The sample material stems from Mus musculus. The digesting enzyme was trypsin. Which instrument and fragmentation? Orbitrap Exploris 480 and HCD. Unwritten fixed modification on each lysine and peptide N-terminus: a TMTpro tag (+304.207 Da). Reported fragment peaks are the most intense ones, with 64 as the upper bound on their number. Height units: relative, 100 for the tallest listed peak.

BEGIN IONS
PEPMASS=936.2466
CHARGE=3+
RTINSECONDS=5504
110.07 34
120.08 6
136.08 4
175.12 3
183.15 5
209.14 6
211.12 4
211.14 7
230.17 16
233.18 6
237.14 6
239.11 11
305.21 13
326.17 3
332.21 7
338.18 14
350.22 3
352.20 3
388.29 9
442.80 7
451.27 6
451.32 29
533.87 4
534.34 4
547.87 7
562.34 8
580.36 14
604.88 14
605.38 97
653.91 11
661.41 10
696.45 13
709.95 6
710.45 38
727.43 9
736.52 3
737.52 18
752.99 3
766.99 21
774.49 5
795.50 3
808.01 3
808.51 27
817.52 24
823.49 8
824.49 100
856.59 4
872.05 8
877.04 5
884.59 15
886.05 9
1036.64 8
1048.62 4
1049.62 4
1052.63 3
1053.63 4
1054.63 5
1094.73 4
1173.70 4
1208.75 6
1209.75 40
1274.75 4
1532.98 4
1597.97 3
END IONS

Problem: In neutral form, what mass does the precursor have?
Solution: It comes to 2805.718 Da, via (m/z − 1.00728) × 3.

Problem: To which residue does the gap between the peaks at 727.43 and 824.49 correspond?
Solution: The distance between the peaks is 97.06, which fits the residue mass of proline (P), 97.05.

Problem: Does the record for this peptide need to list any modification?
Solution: No, none.

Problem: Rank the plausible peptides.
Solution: KFPLDPLITHVLPFEK
Match probability: 0.99
Next best: -

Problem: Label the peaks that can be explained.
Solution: 451.32 = y1, 580.36 = y2, 727.43 = y3, 824.49 = y4, 1036.64 = y6, 1173.70 = y7, 1274.75 = y8, 1597.97 = y11, 737.52 = b1, 884.59 = b2, 442.80 = b2^2, 1094.73 = b4, 547.87 = b4^2, 1209.75 = b5, 605.38 = b5^2, 653.91 = b6^2, 710.45 = b7^2, 1532.98 = b8, 766.99 = b8^2, 817.52 = b9^2, 886.05 = b10^2, 808.51 = b9-H2O^2, 877.04 = b10-H2O^2, 856.59 = a2, 183.15 = int(PL-CO), 209.14 = int(HV-CO), 211.12 = int(TH-CO), 211.14 = int(PL), 237.14 = int(HV), 239.11 = int(TH), 326.17 = int(PLD), 338.18 = int(THV), 350.22 = int(HVL), 352.20 = int(ITH), 451.27 = int(ITHV), 562.34 = int(PLITH), 661.41 = int(PLITHV), 110.07 = Imm-H, 120.08 = Imm-F, 305.21 = cleaved tag

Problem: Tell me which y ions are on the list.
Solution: y1, y2, y3, y4, y6, y7, y8 and y11.

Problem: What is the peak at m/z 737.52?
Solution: m/z 737.52 corresponds to b1, i.e. the first residue (K), charge 1+.

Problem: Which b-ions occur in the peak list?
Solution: b1, b2, b4, b5, b6, b7, b8, b9 and b10.